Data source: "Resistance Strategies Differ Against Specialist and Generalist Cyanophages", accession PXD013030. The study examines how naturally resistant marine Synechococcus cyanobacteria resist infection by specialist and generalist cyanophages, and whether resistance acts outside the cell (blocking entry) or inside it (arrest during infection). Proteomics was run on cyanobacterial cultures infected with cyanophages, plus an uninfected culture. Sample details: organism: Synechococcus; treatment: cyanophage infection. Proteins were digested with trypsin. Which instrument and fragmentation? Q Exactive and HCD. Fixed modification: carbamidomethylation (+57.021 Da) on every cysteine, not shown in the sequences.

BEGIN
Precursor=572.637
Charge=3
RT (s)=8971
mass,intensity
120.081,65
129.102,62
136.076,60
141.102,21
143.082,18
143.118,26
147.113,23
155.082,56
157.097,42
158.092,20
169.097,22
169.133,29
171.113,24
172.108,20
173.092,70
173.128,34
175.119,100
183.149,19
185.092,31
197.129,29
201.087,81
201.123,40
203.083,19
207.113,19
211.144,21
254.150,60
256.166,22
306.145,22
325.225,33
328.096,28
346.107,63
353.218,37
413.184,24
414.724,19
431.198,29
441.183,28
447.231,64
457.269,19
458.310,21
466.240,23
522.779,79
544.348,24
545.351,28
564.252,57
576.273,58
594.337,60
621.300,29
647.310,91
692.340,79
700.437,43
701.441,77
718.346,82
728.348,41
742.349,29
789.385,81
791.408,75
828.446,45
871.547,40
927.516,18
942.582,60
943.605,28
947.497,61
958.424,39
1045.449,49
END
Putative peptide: unidentified